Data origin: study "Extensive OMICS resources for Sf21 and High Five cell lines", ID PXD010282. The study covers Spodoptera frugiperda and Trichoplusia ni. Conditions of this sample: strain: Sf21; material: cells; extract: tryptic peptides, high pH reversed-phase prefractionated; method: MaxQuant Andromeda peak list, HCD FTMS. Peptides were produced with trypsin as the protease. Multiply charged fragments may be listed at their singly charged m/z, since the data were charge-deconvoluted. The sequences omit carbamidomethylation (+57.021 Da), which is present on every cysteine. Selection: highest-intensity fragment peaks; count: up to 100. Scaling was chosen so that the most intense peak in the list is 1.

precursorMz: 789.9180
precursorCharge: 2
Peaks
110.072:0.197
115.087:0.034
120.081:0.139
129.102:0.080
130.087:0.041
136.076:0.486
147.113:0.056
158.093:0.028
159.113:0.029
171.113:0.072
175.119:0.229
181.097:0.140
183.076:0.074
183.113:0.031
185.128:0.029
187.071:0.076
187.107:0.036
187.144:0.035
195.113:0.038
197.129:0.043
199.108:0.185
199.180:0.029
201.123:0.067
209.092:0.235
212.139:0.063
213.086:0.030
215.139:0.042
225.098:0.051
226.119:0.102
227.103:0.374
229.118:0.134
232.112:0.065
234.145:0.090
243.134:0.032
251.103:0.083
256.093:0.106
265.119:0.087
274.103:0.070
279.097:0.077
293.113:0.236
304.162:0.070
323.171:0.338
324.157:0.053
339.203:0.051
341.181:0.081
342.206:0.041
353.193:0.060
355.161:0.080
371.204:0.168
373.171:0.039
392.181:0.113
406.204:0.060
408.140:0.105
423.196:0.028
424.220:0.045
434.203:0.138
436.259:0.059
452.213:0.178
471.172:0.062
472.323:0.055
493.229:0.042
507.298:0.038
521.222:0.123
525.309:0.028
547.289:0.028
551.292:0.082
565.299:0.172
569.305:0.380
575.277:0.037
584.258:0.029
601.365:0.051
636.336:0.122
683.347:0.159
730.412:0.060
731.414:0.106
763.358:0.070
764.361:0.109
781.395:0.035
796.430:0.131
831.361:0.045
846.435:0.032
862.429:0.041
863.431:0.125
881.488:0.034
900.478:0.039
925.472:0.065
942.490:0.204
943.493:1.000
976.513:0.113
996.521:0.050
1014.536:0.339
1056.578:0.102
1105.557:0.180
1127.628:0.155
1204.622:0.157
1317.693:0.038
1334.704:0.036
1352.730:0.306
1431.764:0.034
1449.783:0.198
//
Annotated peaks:
m/z 147.113: y1 +K
m/z 234.145: y2 +S
m/z 371.204: y3 +H
m/z 569.305: y5 +PT
m/z 683.347: y6 +N
m/z 796.430: y7 +L
m/z 943.493: y8 +F
m/z 1014.536: y9 +A
m/z 1127.628: y10 +L
m/z 1352.730: y12 +PQ
m/z 1449.783: y13 +P
m/z 227.103: b2 +(fo)-TP
m/z 324.157: b3 +P
m/z 452.213: b4 +Q
m/z 565.299: b5 +L
m/z 636.336: b6 +A
m/z 129.102: y1-H2O
m/z 130.087: y1-NH3
m/z 353.193: y3-H2O
m/z 551.292: y5-H2O
m/z 996.521: y9-H2O
m/z 1431.764: y13-H2O
m/z 209.092: b2-H2O
m/z 434.203: b4-H2O
m/z 547.289: b5-H2O
m/z 199.108: a2
m/z 424.220: a4
m/z 185.128: internal LA
m/z 195.113: internal PP
m/z 225.098: internal HS
m/z 226.119: internal PQ
m/z 323.171: internal PPQ
m/z 339.203: internal PQL
m/z 423.196: internal PTHS
m/z 436.259: internal PPQL
m/z 110.072: imm H
m/z 120.081: imm F
Best hit: (fo)-TPPQLAFLNPTHSK
Confidence: high, 85%
Mods: formylation on the N-terminus
Elemental formula: C72H111N19O21
Theoretical neutral mass: 1577.8202 Da
Precursor error: +0.8 ppm
Explained intensity: 54%
Measured neutral mass: 1577.821 Da
Order not fixed by the main ion series: P10-T11